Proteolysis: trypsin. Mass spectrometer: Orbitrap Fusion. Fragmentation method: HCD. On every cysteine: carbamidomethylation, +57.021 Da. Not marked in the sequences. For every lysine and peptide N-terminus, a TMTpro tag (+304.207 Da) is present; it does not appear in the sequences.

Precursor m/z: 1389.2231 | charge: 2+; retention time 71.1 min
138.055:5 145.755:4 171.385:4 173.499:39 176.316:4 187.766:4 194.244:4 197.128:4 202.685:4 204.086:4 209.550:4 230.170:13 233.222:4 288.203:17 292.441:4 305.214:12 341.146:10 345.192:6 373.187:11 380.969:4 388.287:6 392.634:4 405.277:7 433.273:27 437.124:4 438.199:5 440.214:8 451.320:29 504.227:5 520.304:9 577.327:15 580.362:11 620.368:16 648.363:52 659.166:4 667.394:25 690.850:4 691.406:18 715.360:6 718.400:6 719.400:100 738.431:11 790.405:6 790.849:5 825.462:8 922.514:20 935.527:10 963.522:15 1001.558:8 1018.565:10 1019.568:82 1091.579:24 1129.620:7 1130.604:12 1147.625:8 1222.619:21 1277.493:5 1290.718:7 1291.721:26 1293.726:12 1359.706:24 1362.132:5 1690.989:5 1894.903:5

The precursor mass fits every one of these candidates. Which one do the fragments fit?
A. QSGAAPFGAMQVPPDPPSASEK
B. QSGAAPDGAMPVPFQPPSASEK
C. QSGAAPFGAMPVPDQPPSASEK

Option C.

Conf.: 0.99
Fragment assignments: internal-PV at 197.128, whole tag at 305.214, internal-PDQ at 341.146, internal-APFG at 373.187, a1 at 405.277, b1 at 433.273, internal-PDQP at 438.199, internal-VPDQ at 440.214, y1 at 451.320, internal-PFGAM at 504.227, b2 at 520.304, b3 at 577.327, y2 at 580.362, a4 at 620.368, b4 at 648.363, y3 at 667.394, a5 at 691.406, b5 at 719.400, y4 at 738.431, y5 at 825.462, y6 at 922.514, a7 at 935.527, b7 at 963.522, y7-H2O at 1001.558, y7 at 1019.568, b9 at 1091.579, y8-H2O at 1129.620, y8-NH3 at 1130.604, y8 at 1147.625, b10 at 1222.619, y10 at 1359.706